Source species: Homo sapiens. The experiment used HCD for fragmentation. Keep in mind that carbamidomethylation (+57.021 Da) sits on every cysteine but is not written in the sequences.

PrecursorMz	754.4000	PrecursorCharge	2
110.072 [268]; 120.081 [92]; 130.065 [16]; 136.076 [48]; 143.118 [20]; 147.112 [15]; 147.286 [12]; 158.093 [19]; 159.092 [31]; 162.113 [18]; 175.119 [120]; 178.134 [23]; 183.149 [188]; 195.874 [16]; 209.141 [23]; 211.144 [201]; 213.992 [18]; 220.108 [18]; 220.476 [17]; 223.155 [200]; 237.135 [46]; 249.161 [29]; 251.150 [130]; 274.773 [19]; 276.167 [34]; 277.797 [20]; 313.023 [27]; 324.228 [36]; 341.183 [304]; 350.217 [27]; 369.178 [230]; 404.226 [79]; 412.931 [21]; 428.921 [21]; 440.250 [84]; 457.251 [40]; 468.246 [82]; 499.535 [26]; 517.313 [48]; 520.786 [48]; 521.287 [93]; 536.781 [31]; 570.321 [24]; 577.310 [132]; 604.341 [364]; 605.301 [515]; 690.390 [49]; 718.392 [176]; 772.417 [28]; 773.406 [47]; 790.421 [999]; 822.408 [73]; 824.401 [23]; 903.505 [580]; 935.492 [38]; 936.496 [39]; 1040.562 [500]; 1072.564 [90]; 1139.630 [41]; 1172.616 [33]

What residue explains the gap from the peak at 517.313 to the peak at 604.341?
Peak-to-peak difference 87.028; matches serine (S), residue mass 87.032.

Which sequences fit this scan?
(pyro)-QSGLVHIWSLQTR
P(correct): 0.90

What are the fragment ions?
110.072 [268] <immonium H>; 120.081 [92] <unassigned>; 130.065 [16] <unassigned>; 136.076 [48] <unassigned>; 143.118 [20] <unassigned>; 147.112 [15] <unassigned>; 147.286 [12] <unassigned>; 158.093 [19] <y1-NH3>; 159.092 [31] <immonium W>; 162.113 [18] <unassigned>; 175.119 [120] <y1>; 178.134 [23] <unassigned>; 183.149 [188] <unassigned>; 195.874 [16] <unassigned>; 209.141 [23] <internal-VH-CO>; 211.144 [201] <unassigned>; 213.992 [18] <unassigned>; 220.108 [18] <unassigned>; 220.476 [17] <unassigned>; 223.155 [200] <internal-HI-CO>; 237.135 [46] <internal-VH>; 249.161 [29] <unassigned>; 251.150 [130] <internal-HI>; 274.773 [19] <unassigned>; 276.167 [34] <y2>; 277.797 [20] <unassigned>; 313.023 [27] <unassigned>; 324.228 [36] <unassigned>; 341.183 [304] <a4>; 350.217 [27] <internal-LVH>; 369.178 [230] <b4>; 404.226 [79] <y3>; 412.931 [21] <unassigned>; 428.921 [21] <unassigned>; 440.250 [84] <a5>; 457.251 [40] <unassigned>; 468.246 [82] <b5>; 499.535 [26] <unassigned>; 517.313 [48] <y4>; 520.786 [48] <y8^2>; 521.287 [93] <unassigned>; 536.781 [31] <unassigned>; 570.321 [24] <y9^2>; 577.310 [132] <a6>; 604.341 [364] <y5>; 605.301 [515] <b6>; 690.390 [49] <a7>; 718.392 [176] <b7>; 772.417 [28] <y6-H2O>; 773.406 [47] <unassigned>; 790.421 [999] <y6>; 822.408 [73] <unassigned>; 824.401 [23] <unassigned>; 903.505 [580] <y7>; 935.492 [38] <unassigned>; 936.496 [39] <unassigned>; 1040.562 [500] <y8>; 1072.564 [90] <unassigned>; 1139.630 [41] <y9>; 1172.616 [33] <unassigned>

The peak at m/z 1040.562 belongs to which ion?
You are looking at y8 at m/z 1040.562, which corresponds to the last 8 residues (HIWSLQTR), charge 1+.